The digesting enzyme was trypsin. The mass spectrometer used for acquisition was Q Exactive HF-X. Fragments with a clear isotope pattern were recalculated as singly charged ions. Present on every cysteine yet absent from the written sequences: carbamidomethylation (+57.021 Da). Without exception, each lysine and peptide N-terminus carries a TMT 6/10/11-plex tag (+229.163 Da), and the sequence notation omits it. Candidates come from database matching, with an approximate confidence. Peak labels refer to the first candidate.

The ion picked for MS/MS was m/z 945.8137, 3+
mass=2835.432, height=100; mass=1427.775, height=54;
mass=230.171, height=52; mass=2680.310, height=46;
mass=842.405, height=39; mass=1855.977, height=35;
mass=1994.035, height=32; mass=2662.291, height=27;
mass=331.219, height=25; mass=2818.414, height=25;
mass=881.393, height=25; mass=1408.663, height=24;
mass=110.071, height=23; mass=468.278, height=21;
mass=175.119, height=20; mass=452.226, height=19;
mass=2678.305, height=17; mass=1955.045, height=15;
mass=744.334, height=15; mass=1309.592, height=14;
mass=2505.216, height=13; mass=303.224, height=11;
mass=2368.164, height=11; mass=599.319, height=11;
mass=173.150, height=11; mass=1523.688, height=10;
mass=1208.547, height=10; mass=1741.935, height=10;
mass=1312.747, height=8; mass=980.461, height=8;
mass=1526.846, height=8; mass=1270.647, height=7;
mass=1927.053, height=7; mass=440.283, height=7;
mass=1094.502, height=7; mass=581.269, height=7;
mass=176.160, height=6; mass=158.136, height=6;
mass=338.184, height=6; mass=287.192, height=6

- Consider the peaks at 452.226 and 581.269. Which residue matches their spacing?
  Spacing 129.043 -> glutamate (E), residue mass 129.043.

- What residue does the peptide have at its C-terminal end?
  R, arginine.

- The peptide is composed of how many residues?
  Its length is 19 residues.

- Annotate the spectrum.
  * 175.119 = y1 +R
* 338.184 = y2 +Y
* 452.226 = y3 +N
* 581.269 = y4 +E
* 744.334 = y5 +Y
* 881.393 = y6 +H
* 980.461 = y7 +V
* 1094.502 = y8 +N
* 1208.547 = y9 +N
* 1309.592 = y10 +T
* 1408.663 = y11 +V
* 1523.688 = y12 +D
* 1994.035 = y14 +LK
* 2368.164 = y17 +MQD
* 2505.216 = y18 +H
* 331.219 = b1 +T
* 468.278 = b2 +H
* 599.319 = b3 +M
* 842.405 = b5 +QD
* 1312.747 = b7 +LK
* 1427.775 = b8 +D
* 1526.846 = b9 +V
* 1741.935 = b11 +TN
* 1855.977 = b12 +N
* 1955.045 = b13 +V
* 303.224 = a1
* 440.283 = a2
* 1927.053 = a13
* 2835.432 = precursor
* 110.071 = immonium H
* 230.171 = whole tag

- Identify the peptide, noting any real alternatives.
  THMQDLKDVTNNVHYENYR (prob. 99%)

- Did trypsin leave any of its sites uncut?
  The count is 1, after K7.

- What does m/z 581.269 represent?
  m/z 581.269 is due to y4, that is, the last 4 residues (ENYR), charge 1+.

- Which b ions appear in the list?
  b1, b2, b3, b5, b7, b8, b9, b11, b12 and b13.

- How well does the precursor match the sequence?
  The calculated m/z equals 945.8131; accordingly, the error equals +0.6 ppm.